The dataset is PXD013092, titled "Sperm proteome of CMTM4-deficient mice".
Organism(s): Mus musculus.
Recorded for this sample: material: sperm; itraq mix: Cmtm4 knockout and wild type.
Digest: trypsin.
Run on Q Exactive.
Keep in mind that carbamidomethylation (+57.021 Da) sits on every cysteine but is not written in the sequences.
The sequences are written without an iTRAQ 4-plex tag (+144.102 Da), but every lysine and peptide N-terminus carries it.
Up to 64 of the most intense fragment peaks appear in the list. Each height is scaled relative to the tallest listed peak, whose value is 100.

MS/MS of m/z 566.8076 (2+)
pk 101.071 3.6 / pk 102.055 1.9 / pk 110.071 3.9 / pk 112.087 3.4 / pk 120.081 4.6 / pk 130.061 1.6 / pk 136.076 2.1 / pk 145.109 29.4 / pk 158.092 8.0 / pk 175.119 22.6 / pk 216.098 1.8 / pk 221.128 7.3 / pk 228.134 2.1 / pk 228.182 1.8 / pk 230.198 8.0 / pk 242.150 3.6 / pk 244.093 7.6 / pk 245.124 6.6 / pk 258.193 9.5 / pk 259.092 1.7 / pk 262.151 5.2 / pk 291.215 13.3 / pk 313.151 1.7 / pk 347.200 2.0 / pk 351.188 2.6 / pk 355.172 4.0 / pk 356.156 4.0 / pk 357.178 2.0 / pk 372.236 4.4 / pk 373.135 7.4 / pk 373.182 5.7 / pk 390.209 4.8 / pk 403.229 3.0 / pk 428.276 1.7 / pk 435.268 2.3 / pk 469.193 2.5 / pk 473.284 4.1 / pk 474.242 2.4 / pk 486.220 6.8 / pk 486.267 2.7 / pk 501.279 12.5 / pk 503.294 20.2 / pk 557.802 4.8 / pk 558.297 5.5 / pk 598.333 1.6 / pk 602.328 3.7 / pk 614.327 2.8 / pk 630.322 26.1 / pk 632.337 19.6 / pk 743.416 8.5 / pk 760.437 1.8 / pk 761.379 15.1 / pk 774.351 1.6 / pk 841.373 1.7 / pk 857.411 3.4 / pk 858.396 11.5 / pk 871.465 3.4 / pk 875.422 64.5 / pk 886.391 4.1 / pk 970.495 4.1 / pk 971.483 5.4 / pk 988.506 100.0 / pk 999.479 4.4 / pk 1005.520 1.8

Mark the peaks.
175.119 (y1 +R); 262.151 (y2 +S); 390.209 (y3 +Q); 503.294 (y4 +L); 632.337 (y5 +E); 761.379 (y6 +E); 875.422 (y7 +N); 258.193 (b1 +L); 372.236 (b2 +N); 501.279 (b3 +E); 630.322 (b4 +E); 871.465 (b6 +LQ); 158.092 (y1-NH3); 245.124 (y2-NH3); 373.182 (y3-NH3); 486.267 (y4-NH3); 614.327 (y5-H2O); 857.411 (y7-H2O); 858.396 (y7-NH3); 230.198 (a1); 473.284 (a3); 602.328 (a4); 557.802 (p-H2O 2+); 558.297 (p-NH3 2+); 216.098 (int. QS); 242.150 (int. LQ); 244.093 (int. NE); 259.092 (int. EE); 373.135 (int. NEE); 486.220 (int. NEEL); 101.071 (imm Q); 102.055 (imm E); 112.087 (imm R-NH3); 145.109 (cleaved tag)

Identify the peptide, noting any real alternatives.
LNEELQSR
Assignment confidence: 99%